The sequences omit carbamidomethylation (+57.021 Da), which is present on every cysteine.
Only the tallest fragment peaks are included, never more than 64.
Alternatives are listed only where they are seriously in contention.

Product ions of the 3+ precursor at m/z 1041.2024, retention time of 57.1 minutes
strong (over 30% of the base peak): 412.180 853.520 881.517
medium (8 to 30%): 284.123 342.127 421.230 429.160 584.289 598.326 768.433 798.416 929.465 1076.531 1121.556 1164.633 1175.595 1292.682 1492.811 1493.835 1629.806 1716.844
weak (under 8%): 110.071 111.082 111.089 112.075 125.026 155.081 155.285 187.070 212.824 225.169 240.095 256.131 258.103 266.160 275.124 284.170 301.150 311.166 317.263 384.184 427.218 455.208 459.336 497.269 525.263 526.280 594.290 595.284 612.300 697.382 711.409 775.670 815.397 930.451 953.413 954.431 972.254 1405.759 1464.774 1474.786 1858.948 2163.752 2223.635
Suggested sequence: RLQAELGIPGEQISPEDIVFMTIYHHK (near certain)
Modified residues: none; Formula: C141H221N37O41S; Precursor error: -6.8 ppm; Share of listed intensity explained: 83%; Bond coverage: 16 of 26; Source protein: Isopentenyl-diphosphate delta-isomerase 2 (IDI2, Q9BXS1); Protein positions: 111-137; Organism: Homo sapiens; Observed mass: 3120.585 Da; Residues whose order the peaks leave open: R1-E5, P9-E11, P15-I18, H26-K27
Identified fragments: 110.071 -> imm. H, 155.081 -> PG internal, 187.070 -> GE internal, 266.160 -> y2-H2O, 275.124 -> HH internal, 284.123 -> PGE internal, 284.170 -> y2, 342.127 -> PED internal, 412.180 -> PGEQ internal, 421.230 -> y3, 427.218 -> ISPE internal, 429.160 -> SPED internal, 525.263 -> PGEQI internal, 584.289 -> y4, 598.326 -> b5, 612.300 -> PGEQIS internal, 697.382 -> y5, 711.409 -> b6, 768.433 -> b7, 798.416 -> y6, 815.397 -> y13^2+, 853.520 -> a8, 881.517 -> b8, 929.465 -> y7, 1076.531 -> y8, 1164.633 -> b11, 1175.595 -> y9, 1292.682 -> b12, 1405.759 -> b13, 1474.786 -> b14-H2O, 1492.811 -> b14, 1629.806 -> y13, 1716.844 -> y14

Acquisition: Sample source (organism): Homo sapiens. Proteins were subjected to digestion with trypsin. MS2 fragmentation method: HCD.